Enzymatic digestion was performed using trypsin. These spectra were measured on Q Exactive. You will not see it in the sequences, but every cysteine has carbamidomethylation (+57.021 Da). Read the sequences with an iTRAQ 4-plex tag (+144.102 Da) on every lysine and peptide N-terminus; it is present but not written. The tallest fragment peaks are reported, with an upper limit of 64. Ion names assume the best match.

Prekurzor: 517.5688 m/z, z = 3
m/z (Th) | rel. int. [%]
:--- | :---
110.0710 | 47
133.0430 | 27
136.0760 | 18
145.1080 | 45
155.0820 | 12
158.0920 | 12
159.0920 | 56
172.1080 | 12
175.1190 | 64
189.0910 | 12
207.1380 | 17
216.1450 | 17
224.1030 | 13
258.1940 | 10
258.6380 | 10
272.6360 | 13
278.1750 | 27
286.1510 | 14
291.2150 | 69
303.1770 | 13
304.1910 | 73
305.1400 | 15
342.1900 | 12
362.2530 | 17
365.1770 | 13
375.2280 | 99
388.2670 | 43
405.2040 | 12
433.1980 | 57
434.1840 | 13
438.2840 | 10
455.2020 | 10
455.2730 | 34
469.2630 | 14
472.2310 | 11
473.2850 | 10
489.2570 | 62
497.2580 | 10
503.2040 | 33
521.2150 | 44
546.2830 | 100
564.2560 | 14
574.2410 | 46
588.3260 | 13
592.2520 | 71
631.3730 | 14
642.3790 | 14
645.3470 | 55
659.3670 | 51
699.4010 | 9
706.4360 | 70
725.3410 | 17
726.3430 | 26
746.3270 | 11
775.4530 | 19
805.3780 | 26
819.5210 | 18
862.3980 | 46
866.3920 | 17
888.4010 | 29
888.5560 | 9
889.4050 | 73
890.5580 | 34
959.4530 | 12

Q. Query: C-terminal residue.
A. That is arginine (R).

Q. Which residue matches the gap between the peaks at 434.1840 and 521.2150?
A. A gap of 87.0310 fits serine (S), residue mass 87.0320.

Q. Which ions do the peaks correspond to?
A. 175.1190 [y1 +R], 303.1770 [y2 +Q], 489.2570 [y3 +W], 588.3260 [y4 +V], 645.3470 [y5 +G], 805.3780 [y6 +C], 862.3980 [y7 +G], 959.4530 [y8 +P], 305.1400 [b1 +C], 434.1840 [b2 +E], 521.2150 [b3 +S], 592.2520 [b4 +A], 746.3270 [b6 +PG], 158.0920 [y1-NH3], 286.1510 [y2-NH3], 472.2310 [y3-NH3], 503.2040 [b3-H2O], 574.2410 [b4-H2O], 564.2560 [a4], 133.0430 [imm C(cam)], 159.0920 [imm W], 145.1080 [tag ion]

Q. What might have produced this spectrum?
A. {"CESAPGCGVWQR": "99%"}

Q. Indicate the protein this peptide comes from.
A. Calnexin (Canx, P35564), residues 361 to 372.

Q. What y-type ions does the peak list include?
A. y1, y2, y3, y4, y5, y6, y7 and y8.

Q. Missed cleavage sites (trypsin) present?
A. No site was missed.